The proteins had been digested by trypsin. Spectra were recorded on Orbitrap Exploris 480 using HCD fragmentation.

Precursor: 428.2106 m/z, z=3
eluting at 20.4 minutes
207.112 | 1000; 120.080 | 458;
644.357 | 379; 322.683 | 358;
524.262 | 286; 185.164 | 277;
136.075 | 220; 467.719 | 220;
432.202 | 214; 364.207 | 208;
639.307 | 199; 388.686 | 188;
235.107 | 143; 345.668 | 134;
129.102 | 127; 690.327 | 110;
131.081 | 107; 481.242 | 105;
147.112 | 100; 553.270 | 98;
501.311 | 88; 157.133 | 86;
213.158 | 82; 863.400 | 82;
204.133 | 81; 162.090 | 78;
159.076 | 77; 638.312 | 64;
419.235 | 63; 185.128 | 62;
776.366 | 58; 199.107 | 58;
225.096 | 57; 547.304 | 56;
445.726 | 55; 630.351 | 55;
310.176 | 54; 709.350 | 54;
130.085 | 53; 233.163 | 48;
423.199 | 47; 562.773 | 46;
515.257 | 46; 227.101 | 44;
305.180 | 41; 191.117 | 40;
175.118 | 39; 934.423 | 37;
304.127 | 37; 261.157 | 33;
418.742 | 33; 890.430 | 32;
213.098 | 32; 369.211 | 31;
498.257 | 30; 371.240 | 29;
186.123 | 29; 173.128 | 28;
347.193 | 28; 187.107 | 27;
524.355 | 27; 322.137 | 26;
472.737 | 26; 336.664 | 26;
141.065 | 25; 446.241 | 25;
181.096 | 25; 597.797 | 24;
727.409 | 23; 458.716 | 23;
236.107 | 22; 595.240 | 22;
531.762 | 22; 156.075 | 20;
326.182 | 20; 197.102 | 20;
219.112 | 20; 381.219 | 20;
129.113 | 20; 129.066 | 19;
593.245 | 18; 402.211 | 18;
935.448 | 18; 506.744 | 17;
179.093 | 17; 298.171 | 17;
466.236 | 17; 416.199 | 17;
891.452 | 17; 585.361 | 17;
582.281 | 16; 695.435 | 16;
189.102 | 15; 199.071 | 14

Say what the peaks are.
175.118 y1 +R, 466.236 y4 +SGF, 553.270 y5 +S, 690.327 y6 +H, 345.668 y6^2+, 402.211 y7^2+ +I, 890.430 y8 +S, 445.726 y8^2+, 481.242 y9^2+ +A, 562.773 y10^2+ +Y, 159.076 b2 +GT, 322.137 b3 +Y, 336.664 y6-18^2+, 472.737 y9-17^2+, 141.065 b2-18, 304.127 b3-18, 131.081 a2, 120.080 imm. F, 129.113 imm. R, 136.075 imm. Y

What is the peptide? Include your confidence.
GTYASIHSSGFR (firm, 99%)
Probably mixed in: SFLASHGYNTGK [z=3] - 147.112 y1, 204.133 y2, 235.107 b2, 305.180 y3, 582.281 y5, 639.307 y6, 776.366 y7, 863.400 b8